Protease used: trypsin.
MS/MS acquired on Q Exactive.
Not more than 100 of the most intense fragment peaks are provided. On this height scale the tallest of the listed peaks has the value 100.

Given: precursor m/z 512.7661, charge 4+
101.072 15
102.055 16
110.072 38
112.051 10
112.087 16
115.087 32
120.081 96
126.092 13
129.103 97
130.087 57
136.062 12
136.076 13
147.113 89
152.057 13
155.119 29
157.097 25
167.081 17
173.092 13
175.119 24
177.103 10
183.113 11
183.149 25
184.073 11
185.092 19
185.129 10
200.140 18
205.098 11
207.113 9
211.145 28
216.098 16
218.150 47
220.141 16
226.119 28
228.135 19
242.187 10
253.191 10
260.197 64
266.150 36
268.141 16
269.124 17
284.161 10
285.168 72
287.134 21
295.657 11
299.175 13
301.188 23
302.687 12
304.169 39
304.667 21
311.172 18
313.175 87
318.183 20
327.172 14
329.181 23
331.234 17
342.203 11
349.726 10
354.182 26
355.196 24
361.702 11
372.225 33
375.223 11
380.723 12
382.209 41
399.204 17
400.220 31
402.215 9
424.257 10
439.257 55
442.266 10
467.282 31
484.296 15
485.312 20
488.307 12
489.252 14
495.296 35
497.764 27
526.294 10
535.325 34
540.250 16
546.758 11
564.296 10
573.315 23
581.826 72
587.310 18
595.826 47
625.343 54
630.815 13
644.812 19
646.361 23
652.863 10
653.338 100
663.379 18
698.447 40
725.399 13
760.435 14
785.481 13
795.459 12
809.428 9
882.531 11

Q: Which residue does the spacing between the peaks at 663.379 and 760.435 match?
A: Here the gap is 97.056, a match for proline (P) with its residue mass of 97.053.

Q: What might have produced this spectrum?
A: RQS(ph)LNEQRPVPQGFIAK [confident, 99%]

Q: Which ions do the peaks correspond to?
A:
| m/z | ion |
|---|---|
| 147.113 | y1+ |
| 218.150 | y2+ |
| 331.234 | y3+ |
| 535.325 | y5+ |
| 663.379 | y6+ |
| 760.435 | y7+ |
| 380.723 | y7++ |
| 285.168 | b2+ |
| 644.812 | b10++ |
| 129.103 | y1-H2O+ |
| 130.087 | y1-NH3+ |
| 200.140 | y2-H2O+ |
| 646.361 | y6-NH3+ |
| 268.141 | b2-NH3+ |
| 497.764 | b8-H3PO4++ |
| 595.826 | b10-H3PO4++ |
| 318.183 | internal GFI |
| 382.209 | internal VPQG |
| 101.072 | imm. Q |
| 102.055 | imm. E |
| 112.087 | imm. R-NH3 |
| 120.081 | imm. F |

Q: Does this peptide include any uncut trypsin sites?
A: The peptide has 1, after R1.

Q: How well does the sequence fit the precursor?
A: Since the calculated m/z is 512.7664, the error works out to -0.6 ppm.